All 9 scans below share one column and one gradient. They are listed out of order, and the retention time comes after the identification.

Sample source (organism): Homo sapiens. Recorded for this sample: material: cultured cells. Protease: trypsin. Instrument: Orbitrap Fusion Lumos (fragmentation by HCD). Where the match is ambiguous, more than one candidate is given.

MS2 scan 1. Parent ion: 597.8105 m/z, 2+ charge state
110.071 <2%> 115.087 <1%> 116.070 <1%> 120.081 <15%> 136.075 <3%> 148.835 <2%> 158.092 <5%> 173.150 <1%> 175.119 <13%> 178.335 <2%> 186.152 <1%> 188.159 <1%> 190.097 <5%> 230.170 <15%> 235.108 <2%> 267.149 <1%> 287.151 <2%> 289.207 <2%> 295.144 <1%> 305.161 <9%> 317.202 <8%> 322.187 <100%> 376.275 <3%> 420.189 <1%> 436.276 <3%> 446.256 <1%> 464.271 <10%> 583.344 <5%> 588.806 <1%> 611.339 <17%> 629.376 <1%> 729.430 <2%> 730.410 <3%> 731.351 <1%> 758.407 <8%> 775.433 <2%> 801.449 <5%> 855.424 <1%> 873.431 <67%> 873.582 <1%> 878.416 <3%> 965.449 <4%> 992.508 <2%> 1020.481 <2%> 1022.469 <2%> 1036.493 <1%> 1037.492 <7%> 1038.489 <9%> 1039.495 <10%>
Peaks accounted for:
175.119 → y1 +R
322.187 → y2 +F
731.351 → y5 +FFD
878.416 → y6 +F
317.202 → b1 +[TMT6plex]-S
464.271 → b2 +F
611.339 → b3 +F
758.407 → b4 +F
873.431 → b5 +D
158.092 → y1-NH3
305.161 → y2-NH3
420.189 → y3-NH3
446.256 → b2-H2O
855.424 → b5-H2O
289.207 → a1
436.276 → a2
583.344 → a3
730.410 → a4
588.806 → p-H2O++
267.149 → internal FF-CO
295.144 → internal FF
120.081 → imm. F
230.170 → intact tag
Match: [TMT6plex]-SFFFDFR 0.99
tR = 79.6 min

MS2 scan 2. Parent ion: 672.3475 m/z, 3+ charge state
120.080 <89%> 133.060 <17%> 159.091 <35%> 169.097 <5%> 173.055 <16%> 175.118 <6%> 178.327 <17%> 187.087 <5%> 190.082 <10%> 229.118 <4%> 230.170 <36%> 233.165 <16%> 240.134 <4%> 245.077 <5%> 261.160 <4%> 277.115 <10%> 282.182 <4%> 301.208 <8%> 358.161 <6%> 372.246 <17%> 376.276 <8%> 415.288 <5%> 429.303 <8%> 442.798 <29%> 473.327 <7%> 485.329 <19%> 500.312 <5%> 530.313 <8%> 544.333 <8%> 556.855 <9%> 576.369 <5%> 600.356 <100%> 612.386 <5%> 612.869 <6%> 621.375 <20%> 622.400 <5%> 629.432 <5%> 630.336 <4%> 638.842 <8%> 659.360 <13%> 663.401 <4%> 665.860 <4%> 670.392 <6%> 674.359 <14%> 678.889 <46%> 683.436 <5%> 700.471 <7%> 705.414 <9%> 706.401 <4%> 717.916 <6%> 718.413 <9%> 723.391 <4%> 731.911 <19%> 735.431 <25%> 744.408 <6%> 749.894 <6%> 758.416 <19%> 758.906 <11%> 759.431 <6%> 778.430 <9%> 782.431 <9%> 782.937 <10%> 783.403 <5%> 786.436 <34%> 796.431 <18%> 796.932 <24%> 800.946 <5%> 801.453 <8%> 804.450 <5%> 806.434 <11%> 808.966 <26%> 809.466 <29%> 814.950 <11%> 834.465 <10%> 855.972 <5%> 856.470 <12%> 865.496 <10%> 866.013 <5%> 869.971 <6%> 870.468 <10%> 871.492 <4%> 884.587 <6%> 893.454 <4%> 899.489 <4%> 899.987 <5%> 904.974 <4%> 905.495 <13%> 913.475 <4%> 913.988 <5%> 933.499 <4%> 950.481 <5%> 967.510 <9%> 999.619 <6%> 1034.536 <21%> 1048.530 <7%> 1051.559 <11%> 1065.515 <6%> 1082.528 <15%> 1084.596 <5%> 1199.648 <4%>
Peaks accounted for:
133.060 → y1 +N
190.082 → y2 +G
277.115 → y3 +S
967.510 → y7
1082.528 → y8 +D
301.208 → b1 +[TMT6plex]-A
372.246 → b2 +A
485.329 → b3 +I
600.356 → b4 +D
786.436 → b5 +W
933.499 → b6 +F
1048.530 → b7 +D
731.911 → b9++ +GK[TMT6plex]
796.431 → b10++ +E
869.971 → b11++ +F
913.475 → b12++ +S
173.055 → y2-NH3
893.454 → y6-NH3
950.481 → y7-NH3
1065.515 → y8-NH3
723.391 → b9-NH3++
904.974 → b12-NH3++
530.313 → internal DGK[TMT6plex]
544.333 → internal GK[TMT6plex]E
659.360 → internal DGK[TMT6plex]E
120.080 → imm. F
159.091 → imm. W
230.170 → intact tag
796.932 → b10++ iso1
870.468 → b11++ iso1
Match: [TMT6plex]-AAIDWFDGK[TMT6plex]EFSGN 0.99
tR = 84.2 min

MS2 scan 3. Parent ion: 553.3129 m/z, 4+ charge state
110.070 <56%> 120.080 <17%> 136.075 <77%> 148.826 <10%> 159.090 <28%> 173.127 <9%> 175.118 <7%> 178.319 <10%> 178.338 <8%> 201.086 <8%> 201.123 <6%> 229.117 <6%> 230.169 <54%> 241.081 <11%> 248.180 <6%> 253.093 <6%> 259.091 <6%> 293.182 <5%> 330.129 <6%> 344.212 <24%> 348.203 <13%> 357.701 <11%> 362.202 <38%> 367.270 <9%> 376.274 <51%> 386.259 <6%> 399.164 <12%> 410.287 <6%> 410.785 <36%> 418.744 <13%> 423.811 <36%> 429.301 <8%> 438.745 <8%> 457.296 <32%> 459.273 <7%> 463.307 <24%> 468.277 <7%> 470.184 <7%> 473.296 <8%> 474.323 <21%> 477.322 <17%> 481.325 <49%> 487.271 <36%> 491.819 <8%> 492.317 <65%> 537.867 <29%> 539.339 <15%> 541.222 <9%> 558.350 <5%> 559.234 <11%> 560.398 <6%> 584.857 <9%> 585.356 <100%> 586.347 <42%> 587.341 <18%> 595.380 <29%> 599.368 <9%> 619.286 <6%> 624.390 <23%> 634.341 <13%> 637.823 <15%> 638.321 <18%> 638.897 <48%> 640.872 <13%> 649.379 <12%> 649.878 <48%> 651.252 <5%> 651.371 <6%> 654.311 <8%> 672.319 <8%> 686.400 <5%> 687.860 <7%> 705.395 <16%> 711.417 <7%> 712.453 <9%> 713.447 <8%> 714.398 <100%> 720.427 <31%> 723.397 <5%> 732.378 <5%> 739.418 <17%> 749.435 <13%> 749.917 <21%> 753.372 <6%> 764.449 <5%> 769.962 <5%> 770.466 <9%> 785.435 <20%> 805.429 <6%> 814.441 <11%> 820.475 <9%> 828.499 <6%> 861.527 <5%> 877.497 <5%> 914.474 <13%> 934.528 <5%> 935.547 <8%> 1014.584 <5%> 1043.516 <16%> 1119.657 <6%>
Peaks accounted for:
376.274 → y1 +K[TMT6plex]
367.270 → y2++ +K[TMT6plex]
423.811 → y3++ +L
481.325 → y4++ +D
537.867 → y5++ +I
595.380 → y6++ +D
638.897 → y7++ +S
720.427 → y8++ +Y
769.962 → y9++ +V
559.234 → b6
672.319 → b7 +I
711.417 → y8-H2O++
470.184 → b5-H2O
541.222 → b6-H2O
654.311 → b7-H2O
753.372 → b8-H2O
330.129 → internal EEA
136.075 → imm. Y
230.169 → intact tag
770.466 → y9++ iso1
Match: AGTEEAIVYSDIDLK[TMT6plex]K[TMT6plex] 0.99
tR = 59.7 min

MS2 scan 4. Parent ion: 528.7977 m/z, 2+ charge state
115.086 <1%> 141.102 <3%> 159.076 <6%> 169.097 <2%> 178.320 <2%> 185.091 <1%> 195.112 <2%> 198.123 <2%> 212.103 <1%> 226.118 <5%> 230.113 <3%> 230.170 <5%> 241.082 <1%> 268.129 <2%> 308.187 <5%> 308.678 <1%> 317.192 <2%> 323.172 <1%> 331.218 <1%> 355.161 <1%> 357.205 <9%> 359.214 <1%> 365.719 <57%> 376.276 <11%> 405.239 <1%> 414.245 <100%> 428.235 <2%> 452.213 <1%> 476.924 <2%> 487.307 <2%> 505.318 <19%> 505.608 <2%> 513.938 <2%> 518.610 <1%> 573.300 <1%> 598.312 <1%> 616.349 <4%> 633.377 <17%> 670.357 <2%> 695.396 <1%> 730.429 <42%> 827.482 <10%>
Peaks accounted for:
376.276 → y1 +K[TMT6plex]
505.318 → y2 +E
633.377 → y3 +Q
730.429 → y4 +P
365.719 → y4++
827.482 → y5 +P
414.245 → y5++
159.076 → b2 +SA
230.113 → b3 +A
487.307 → y2-H2O
616.349 → y3-NH3
357.205 → y4-NH3++
405.239 → y5-H2O++
212.103 → b3-H2O
141.102 → internal AP-CO
169.097 → internal AP
195.112 → internal PP
198.123 → internal PQ-CO
226.118 → internal PQ
323.172 → internal PPQ
355.161 → internal PQE
452.213 → internal PPQE
230.170 → intact tag
Match: SAAPPQEK[TMT6plex] 0.99
tR = 18.5 min

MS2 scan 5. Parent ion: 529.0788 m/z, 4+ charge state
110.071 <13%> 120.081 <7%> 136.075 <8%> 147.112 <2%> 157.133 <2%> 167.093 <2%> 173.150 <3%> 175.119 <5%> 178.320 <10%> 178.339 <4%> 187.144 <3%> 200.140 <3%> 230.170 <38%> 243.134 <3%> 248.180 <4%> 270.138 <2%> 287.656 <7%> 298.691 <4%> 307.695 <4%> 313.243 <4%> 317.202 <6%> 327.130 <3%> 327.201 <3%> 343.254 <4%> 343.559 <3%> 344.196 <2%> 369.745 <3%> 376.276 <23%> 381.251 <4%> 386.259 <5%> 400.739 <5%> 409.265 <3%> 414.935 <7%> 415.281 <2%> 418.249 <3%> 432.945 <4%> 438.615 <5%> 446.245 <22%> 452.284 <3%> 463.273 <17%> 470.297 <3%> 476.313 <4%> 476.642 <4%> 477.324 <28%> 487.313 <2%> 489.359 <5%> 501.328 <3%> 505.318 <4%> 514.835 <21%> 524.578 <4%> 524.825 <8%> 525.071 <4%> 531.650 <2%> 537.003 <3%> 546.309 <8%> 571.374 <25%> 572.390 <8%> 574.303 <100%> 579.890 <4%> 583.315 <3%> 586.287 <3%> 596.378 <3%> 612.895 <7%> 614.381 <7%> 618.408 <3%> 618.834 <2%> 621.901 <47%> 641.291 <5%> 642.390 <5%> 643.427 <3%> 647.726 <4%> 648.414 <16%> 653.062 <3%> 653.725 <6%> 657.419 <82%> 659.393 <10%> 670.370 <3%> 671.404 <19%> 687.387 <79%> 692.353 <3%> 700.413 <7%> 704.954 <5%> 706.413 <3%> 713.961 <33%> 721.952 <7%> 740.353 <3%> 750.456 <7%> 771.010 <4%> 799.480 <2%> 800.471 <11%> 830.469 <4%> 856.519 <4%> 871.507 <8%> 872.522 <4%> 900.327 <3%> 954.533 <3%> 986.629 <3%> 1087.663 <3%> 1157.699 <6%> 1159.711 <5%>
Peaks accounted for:
376.276 → y1 +K[TMT6plex]
477.324 → y2 +T
614.381 → y3 +H
307.695 → y3++
671.404 → y4 +G
514.835 → y5++ +K[TMT6plex]
343.559 → y5+++
571.374 → y6++ +L
381.251 → y6+++
621.901 → y7++ +T
414.935 → y7+++
657.419 → y8++ +A
438.615 → y8+++
713.961 → y9++ +L
476.313 → y9+++
317.202 → b1 +[TMT6plex]-S
446.245 → b2 +E
574.303 → b3 +Q
687.387 → b4 +I
800.471 → b5 +L
871.507 → b6 +A
721.952 → b9++ +TLK[TMT6plex]
750.456 → b10++ +G
298.691 → y3-H2O++
327.201 → y4-H2O++
612.895 → y7-H2O++
648.414 → y8-H2O++
704.954 → y9-H2O++
418.249 → a2
546.309 → a3
659.393 → a4
524.578 → p-H2O++++
524.825 → p-NH3++++
110.071 → imm. H
230.170 → intact tag
525.071 → p-NH3++++ iso1
Match: [TMT6plex]-SEQILATLK[TMT6plex]GHTK[TMT6plex] 0.99
tR = 51.7 min

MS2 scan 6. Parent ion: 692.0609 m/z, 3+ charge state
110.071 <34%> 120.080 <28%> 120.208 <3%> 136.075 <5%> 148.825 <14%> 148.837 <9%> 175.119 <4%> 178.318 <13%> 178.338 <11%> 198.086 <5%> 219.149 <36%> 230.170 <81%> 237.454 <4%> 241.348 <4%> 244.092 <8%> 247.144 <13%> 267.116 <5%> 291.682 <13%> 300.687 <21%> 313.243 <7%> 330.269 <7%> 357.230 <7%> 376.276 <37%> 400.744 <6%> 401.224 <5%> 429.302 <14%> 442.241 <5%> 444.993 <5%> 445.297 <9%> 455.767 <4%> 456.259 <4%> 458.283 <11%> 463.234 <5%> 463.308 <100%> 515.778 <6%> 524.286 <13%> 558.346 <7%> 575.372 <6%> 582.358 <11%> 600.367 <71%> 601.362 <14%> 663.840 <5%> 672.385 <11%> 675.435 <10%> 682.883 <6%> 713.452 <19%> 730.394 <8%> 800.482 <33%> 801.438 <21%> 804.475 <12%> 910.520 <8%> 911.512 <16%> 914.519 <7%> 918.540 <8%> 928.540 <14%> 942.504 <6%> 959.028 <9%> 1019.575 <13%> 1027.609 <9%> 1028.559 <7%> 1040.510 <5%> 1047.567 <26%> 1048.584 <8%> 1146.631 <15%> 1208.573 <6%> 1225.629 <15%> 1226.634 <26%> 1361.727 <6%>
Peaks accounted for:
376.276 → y1 +K[TMT6plex]
463.308 → y2 +S
600.367 → y3 +H
300.687 → y3++
713.452 → y4 +L
357.230 → y4++
800.482 → y5 +S
400.744 → y5++
928.540 → y6 +Q
1027.609 → y7 +V
914.519 → y12++
247.144 → b2 +FV
675.435 → b4 +AK[TMT6plex]
804.475 → b5 +E
1047.567 → b7 +NE
524.286 → b7++
1146.631 → b8 +V
1361.727 → b10 +QS
445.297 → y2-H2O
582.358 → y3-H2O
291.682 → y3-H2O++
911.512 → y6-NH3
455.767 → y6-H2O++
456.259 → y6-NH3++
515.778 → b7-NH3++
219.149 → a2
1019.575 → a7
244.092 → internal EN
429.302 → internal AK[TMT6plex]
558.346 → internal AK[TMT6plex]E
672.385 → internal AK[TMT6plex]EN
730.394 → internal K[TMT6plex]ENE
110.071 → imm. H
120.080 → imm. F
230.170 → intact tag
Match: FVAK[TMT6plex]ENEVQSLHSK[TMT6plex] 0.99
tR = 32.0 min

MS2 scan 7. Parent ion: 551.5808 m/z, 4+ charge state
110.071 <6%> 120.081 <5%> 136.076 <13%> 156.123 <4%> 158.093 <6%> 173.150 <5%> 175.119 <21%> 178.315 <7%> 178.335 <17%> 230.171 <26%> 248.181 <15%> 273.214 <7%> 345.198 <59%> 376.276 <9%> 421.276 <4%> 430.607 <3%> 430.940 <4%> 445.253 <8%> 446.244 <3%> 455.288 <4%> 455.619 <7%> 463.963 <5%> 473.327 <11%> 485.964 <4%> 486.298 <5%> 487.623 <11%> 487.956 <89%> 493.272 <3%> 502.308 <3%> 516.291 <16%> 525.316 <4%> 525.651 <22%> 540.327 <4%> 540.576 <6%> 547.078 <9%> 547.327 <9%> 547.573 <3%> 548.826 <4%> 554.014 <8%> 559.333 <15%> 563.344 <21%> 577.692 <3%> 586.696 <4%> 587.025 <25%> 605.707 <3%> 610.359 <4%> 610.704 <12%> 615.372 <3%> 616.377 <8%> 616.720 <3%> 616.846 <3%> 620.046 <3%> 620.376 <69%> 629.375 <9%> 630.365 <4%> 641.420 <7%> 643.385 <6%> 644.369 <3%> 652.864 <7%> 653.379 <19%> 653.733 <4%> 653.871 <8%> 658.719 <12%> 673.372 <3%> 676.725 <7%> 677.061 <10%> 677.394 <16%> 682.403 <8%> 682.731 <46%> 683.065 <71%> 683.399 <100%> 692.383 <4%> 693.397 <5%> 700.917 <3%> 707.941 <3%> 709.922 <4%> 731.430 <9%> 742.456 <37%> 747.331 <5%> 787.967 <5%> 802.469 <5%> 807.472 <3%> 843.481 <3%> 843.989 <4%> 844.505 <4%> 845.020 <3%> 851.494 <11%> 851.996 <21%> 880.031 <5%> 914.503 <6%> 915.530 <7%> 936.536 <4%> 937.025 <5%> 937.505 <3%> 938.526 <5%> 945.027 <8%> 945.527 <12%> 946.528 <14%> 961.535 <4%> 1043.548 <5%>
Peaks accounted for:
175.119 → y1 +R
445.253 → y4 +AQA
516.291 → y5 +A
629.375 → y6 +I
742.456 → y7 +L
914.503 → y9 +GD
1043.548 → y10 +E
586.696 → y12+++ +K[TMT6plex]K[TMT6plex]
620.376 → y13+++ +T
345.198 → b1 +[TMT6plex]-N[Deamidated]
446.244 → b2 +T
430.607 → b5+++ +K[TMT6plex]K[TMT6plex]E
731.430 → b7++ +GD
487.956 → b7+++
787.967 → b8++ +L
525.651 → b8+++
844.505 → b9++ +I
563.344 → b9+++
880.031 → b10++ +A
587.025 → b10+++
610.704 → b11+++ +A
677.061 → b13+++ +QA
158.093 → y1-NH3
547.078 → p-H2O++++
547.327 → p-NH3++++
230.171 → intact tag
430.940 → b5+++ iso1
547.573 → p-NH3++++ iso1
677.394 → b13+++ iso1
Match: [TMT6plex]-N[Deamidated]TK[TMT6plex]K[TMT6plex]EGDLIAAQAR 0.99
tR = 38.3 min

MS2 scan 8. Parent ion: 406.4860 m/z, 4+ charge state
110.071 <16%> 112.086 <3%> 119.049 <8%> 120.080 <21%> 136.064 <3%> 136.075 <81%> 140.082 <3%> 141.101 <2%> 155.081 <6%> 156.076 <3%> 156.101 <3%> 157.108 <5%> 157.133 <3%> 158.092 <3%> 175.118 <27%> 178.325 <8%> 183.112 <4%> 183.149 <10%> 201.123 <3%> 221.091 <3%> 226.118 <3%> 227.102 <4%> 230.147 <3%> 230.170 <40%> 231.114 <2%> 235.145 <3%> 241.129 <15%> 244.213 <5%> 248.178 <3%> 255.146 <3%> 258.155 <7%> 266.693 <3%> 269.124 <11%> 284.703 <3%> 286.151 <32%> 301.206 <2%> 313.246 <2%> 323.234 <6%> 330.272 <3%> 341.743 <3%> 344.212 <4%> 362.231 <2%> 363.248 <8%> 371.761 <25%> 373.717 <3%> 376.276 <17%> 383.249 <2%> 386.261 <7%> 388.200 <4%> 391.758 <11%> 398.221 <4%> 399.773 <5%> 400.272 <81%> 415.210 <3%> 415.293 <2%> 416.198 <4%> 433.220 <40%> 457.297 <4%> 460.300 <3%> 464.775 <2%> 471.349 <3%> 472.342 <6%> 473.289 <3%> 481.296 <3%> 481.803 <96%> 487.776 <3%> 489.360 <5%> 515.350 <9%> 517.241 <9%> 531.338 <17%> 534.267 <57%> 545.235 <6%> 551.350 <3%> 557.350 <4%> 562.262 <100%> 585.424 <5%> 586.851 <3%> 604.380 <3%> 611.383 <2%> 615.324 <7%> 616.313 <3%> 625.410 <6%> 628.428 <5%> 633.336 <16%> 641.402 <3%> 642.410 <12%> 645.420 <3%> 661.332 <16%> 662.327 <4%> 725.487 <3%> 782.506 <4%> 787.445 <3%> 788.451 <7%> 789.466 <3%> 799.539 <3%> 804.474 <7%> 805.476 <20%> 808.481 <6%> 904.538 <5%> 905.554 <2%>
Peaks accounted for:
175.118 → y1 +R
266.693 → y2++ +K[TMT6plex]
323.234 → y3++ +I
371.761 → y4++ +P
248.178 → y4+++
799.539 → y5 +G
400.272 → y5++
481.803 → y6++ +Y
531.338 → y7++ +V
286.151 → b2 +RE
433.220 → b3 +F
562.262 → b4 +E
661.332 → b5 +V
157.108 → y1-H2O
158.092 → y1-NH3
515.350 → y2-NH3
725.487 → y4-NH3
363.248 → y4-NH3++
782.506 → y5-NH3
391.758 → y5-NH3++
473.289 → y6-NH3++
586.851 → y8-H2O++
269.124 → b2-NH3
415.210 → b3-H2O
545.235 → b4-NH3
258.155 → a2
534.267 → a4
633.336 → a5
155.081 → internal GP
221.091 → internal YG
471.349 → internal IK[TMT6plex]
112.086 → imm. R-NH3
120.080 → imm. F
136.075 → imm. Y
230.170 → intact tag
Match: REFEVYGPIK[TMT6plex]R 0.99
tR = 32.8 min

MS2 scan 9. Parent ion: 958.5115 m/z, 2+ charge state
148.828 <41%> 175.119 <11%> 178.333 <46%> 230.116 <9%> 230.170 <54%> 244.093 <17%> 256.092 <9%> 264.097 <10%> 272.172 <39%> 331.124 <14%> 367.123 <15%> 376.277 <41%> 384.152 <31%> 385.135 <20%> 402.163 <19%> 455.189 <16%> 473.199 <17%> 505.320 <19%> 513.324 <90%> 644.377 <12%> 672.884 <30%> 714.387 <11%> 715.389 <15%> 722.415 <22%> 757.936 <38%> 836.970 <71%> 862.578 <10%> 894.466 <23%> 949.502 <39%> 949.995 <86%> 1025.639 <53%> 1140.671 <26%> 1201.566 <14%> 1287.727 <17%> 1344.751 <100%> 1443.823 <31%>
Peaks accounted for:
376.277 → y1 +K[TMT6plex]
505.320 → y2 +E
862.578 → y3 +K[TMT6plex]
1025.639 → y4 +Y
1140.671 → y5 +D
1287.727 → y6 +F
644.377 → y6++
1344.751 → y7 +G
672.884 → y7++
1443.823 → y8 +V
722.415 → y8++
757.936 → y9++ +A
836.970 → y11++ +SA
244.093 → b2 +QD
331.124 → b3 +S
402.163 → b4 +A
473.199 → b5 +A
384.152 → b4-H2O
385.135 → b4-NH3
455.189 → b5-H2O
949.502 → p-H2O++
949.995 → p-NH3++
230.170 → intact tag
Match: QDSAAVGFDYK[TMT6plex]EK[TMT6plex] 0.99
tR = 41.4 min